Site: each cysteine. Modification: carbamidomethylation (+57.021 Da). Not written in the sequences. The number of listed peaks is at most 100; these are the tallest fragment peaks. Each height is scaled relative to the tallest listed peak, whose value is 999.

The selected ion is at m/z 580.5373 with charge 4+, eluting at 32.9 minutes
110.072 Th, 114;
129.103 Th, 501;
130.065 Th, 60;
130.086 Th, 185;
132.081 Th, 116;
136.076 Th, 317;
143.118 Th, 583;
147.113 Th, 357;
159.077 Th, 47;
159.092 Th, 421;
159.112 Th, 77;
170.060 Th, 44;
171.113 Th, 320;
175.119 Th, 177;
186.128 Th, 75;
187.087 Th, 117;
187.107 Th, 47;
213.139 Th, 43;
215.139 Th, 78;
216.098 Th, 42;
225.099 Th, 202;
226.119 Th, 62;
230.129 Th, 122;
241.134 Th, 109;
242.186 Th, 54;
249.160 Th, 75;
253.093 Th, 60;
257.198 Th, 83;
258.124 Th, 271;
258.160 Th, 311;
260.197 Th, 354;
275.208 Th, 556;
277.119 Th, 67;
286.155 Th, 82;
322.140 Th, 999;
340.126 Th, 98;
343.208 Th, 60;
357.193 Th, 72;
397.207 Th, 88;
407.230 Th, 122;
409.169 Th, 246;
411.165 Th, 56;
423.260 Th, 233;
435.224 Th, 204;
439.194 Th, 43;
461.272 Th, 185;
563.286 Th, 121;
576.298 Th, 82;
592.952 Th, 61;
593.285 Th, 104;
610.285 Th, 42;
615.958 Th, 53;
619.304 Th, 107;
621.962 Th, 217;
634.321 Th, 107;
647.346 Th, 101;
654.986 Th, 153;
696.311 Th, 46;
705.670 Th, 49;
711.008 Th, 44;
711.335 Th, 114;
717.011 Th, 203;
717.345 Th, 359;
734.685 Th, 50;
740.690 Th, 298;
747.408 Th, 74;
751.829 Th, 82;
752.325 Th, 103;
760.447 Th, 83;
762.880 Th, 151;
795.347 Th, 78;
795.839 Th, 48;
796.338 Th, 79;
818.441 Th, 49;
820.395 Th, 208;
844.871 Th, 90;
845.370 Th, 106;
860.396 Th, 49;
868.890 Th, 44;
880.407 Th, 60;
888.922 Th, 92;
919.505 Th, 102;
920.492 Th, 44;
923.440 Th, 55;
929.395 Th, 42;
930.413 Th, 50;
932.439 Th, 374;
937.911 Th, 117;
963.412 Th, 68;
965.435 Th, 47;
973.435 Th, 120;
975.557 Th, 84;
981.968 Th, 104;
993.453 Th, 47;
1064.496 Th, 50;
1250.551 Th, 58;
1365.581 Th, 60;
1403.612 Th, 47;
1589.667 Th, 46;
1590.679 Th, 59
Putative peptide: VAWVSHDSTVCLADADKKM[Oxidation]AV 0.70; anything else 0.30
Peaks accounted for: 143.12 = a2, 159.09 = imm W, 932.44 = y17++, 717.35 = y19+++ iso1, 171.11 = b2, 740.69 = y20+++, 621.96 = y17+++, 820.40 = y15++, 717.01 = y19+++, 654.99 = y18+++, 762.88 = y14++, 110.07 = imm H, 619.30 = y11++, 593.29 = y16+++ iso1, 981.97 = y18++, 340.13 = int(SHD), 888.92 = y16++, 357.19 = b3, 592.95 = y16+++, 880.41 = y16-NH3++, 923.44 = y17-H2O++, 734.69 = b20+++, 711.01 = b19+++, 439.19 = int(VSHD)

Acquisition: Organism(s): Homo sapiens. The experiment used HCD for fragmentation.